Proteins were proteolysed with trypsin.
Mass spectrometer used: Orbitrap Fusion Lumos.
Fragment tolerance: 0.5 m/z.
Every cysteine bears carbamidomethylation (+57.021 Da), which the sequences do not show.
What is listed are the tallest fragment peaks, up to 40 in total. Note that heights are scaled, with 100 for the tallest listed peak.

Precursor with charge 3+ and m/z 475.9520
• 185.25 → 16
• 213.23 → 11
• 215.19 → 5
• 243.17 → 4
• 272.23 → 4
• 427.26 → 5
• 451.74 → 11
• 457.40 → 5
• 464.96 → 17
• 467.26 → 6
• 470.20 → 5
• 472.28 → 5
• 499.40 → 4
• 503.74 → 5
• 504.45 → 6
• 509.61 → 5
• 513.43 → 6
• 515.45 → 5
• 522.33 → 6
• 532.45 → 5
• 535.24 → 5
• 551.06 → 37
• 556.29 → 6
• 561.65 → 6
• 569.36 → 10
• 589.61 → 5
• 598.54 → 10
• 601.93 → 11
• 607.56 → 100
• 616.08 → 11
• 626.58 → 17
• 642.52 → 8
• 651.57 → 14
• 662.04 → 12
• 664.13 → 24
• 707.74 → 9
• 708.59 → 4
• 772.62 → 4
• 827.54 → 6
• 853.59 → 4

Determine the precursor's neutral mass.
1424.834 Da, from (m/z − 1.00728) × 3.

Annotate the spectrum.
y2 +PR 272.23 | y4 +KL 513.43 | y5 +E 642.52 | y7 +GK 827.54 | y8^2 +T 464.96 | y9^2 +D 522.33 | y10^2 +G 551.06 | y11^2 +L 607.56 | y12^2 +L 664.13 | b2 +VL 213.23 | b9^2 457.40 | b12^2 +KLP 626.58 | y11-H2O^2 598.54 | a2 185.25

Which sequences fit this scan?
VLLGDTGKEKLPR (prob. 0.99)

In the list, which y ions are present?
y2, y4, y5, y7, y8, y9, y10, y11 and y12.